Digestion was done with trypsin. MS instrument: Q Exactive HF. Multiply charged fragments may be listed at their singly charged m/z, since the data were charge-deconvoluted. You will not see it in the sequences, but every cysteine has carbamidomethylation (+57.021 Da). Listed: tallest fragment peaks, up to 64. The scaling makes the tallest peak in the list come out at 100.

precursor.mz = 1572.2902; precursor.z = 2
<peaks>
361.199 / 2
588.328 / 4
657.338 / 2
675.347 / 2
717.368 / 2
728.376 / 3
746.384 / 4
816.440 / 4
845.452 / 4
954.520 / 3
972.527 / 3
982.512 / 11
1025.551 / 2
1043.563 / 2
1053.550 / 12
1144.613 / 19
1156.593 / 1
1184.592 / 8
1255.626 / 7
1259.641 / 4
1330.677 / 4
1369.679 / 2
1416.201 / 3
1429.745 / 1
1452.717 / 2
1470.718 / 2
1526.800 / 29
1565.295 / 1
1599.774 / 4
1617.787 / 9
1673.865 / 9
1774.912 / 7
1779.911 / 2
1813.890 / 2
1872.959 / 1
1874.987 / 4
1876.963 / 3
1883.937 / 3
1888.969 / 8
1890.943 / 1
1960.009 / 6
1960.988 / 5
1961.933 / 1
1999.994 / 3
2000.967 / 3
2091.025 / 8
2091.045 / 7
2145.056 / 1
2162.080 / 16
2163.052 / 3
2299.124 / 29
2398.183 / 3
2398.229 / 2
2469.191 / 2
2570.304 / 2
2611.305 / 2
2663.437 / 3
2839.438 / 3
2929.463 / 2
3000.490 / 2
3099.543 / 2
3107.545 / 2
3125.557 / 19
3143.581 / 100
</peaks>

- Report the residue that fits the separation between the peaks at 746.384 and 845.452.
  The residue mass of valine (V) is 99.068, which matches the gap of 99.068.

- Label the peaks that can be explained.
  361.199 → y(2) +WR
588.328 → y(4) +QV
717.368 → y(5) +E
816.440 → y(6) +V
972.527 → y(8) +GV
1043.563 → y(9) +A
1144.613 → y(10) +T
1259.641 → y(11) +D
1330.677 → y(12) +A
1429.745 → y(13) +V
1526.800 → y(14) +P
1673.865 → y(15) +F
1774.912 → y(16) +T
1888.969 → y(17) +N
1960.009 → y(18) +A
2091.025 → y(19) +M
2162.080 → y(20) +A
2299.124 → y(21) +H
2398.183 → y(22) +V
2570.304 → y(24) +TA
1416.201 → y(27)^2+ +GGF
675.347 → b(8)
746.384 → b(9) +A
845.452 → b(10) +V
982.512 → b(11) +H
1053.550 → b(12) +A
1184.592 → b(13) +M
1255.626 → b(14) +A
1369.679 → b(15) +N
1470.718 → b(16) +T
1617.787 → b(17) +F
954.520 → y(8)-H2O
1025.551 → y(9)-H2O
2145.056 → y(20)-NH3
657.338 → b(8)-H2O
728.376 → b(9)-H2O
1452.717 → b(16)-H2O
1599.774 → b(17)-H2O
1156.593 → a(13)
3143.581 → parent

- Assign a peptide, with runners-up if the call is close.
  AAAVGGFTAVHAMANTFPVADTAGVVEQVWR
Posterior probability: 0.99
Could also be: none in contention

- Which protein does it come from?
  Dihydroorotase (pyrC, A0ABY3ZA97), residues 77 to 107.

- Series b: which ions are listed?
  b8, b9, b10, b11, b12, b13, b14, b15, b16 and b17.